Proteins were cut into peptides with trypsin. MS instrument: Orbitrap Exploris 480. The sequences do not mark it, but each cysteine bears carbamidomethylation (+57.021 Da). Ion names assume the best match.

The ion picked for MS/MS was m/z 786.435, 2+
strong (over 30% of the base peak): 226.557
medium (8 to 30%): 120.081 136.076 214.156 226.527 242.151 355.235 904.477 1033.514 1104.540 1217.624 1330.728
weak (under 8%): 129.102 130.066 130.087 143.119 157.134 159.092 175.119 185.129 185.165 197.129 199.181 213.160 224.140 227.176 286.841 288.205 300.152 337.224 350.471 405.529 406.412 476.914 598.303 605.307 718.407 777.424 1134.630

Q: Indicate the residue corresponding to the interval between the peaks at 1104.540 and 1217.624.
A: The difference is 113.084, which corresponds to leucine or isoleucine (L/I), residue mass 113.084.

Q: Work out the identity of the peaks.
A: 1104.540 is y9, 1217.624 is y10, 1033.514 is y8, 242.151 is b2, 904.477 is y7, 214.156 is a2, 1330.728 is y11, 355.235 is b3, 175.119 is y1, 159.092 is Imm-W, 605.307 is y5, 288.205 is y2, 224.140 is b2-H2O, 185.129 is int(LA), 777.424 is precursor-H2O++, 199.181 is int(LL-CO), 157.134 is int(LA-CO), 227.176 is int(LL), 337.224 is b3-H2O

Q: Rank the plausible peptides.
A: QLLLAEWIMGELR
Estimated confidence: near certain, 99%

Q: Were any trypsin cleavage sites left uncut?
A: None.

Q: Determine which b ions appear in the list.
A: b2 and b3.